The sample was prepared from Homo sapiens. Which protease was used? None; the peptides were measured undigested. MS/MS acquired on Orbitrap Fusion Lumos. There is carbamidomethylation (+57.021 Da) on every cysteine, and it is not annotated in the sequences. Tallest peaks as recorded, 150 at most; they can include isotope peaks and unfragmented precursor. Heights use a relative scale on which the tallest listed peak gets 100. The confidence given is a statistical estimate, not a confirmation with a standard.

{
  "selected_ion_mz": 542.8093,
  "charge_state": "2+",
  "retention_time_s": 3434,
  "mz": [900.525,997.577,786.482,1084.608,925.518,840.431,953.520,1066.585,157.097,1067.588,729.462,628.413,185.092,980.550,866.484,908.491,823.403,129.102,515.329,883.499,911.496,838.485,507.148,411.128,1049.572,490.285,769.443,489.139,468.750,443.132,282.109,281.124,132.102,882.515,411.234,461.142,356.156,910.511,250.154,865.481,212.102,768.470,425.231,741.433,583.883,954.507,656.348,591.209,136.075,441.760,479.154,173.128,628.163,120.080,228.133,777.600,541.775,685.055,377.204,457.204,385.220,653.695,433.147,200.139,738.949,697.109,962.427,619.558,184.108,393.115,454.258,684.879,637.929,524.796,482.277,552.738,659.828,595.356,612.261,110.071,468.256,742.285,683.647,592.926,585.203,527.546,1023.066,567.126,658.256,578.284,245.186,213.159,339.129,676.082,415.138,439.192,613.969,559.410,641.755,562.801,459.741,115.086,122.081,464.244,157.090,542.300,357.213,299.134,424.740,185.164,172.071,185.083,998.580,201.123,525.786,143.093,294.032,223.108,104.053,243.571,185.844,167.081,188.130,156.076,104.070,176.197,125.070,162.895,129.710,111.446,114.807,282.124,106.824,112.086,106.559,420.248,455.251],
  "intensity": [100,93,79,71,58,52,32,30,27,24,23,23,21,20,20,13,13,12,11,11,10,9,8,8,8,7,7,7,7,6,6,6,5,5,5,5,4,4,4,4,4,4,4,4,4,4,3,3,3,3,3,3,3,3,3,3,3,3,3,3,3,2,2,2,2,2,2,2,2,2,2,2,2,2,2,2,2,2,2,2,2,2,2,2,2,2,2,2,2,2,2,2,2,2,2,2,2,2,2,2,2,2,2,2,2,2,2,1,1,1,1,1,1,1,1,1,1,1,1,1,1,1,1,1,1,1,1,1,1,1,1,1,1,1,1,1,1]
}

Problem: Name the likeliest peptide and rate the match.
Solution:
  SPNGTIRNIL: 99%

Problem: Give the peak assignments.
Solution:
| m/z | ion |
|---|---|
| 112.086 | immonium R-NH3 |
| 132.102 | y1 |
| 157.097 | a2 |
| 167.081 | b2-H2O |
| 172.071 | int(NG) |
| 184.108 | int(PN-CO) |
| 185.092 | b2 |
| 200.139 | int(NI-CO) |
| 212.102 | int(PN) |
| 228.133 | int(NI) |
| 245.186 | y2 |
| 281.124 | b3-H2O |
| 282.109 | b3-NH3 |
| 282.124 | b3-H2O M+1 |
| 299.134 | b3 |
| 339.129 | b4-NH3 |
| 356.156 | b4 |
| 439.192 | b5-H2O |
| 441.760 | y8-H2O²⁺ |
| 457.204 | b5 |
| 468.256 | b9-H2O²⁺ |
| 468.750 | b9-NH3²⁺ |
| 490.285 | y9-H2O²⁺ |
| 515.329 | y4 |
| 628.413 | y5 |
| 729.462 | y6 |
| 768.470 | y7-H2O |
| 786.482 | y7 |
| 823.403 | b8-NH3 |
| 840.431 | b8 |
| 882.515 | y8-H2O |
| 883.499 | y8-NH3 |
| 900.525 | y8 |
| 925.518 | a9 |
| 953.520 | b9 |
| 980.550 | y9-NH3 |
| 997.577 | y9 |
| 998.580 | y9 M+1 |
| 1084.608 | precursor |

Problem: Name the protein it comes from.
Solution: Isocitrate dehydrogenase [NADP], mitochondrial (IDH2, P48735), residues 134 to 143; it is shared, with other genes numbering 1.

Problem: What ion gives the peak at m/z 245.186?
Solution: That's y2 at m/z 245.186, in other words the last 2 residues (IL), charge 1+.

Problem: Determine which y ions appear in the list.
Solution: y1, y2, y4, y5, y6, y7, y8 and y9.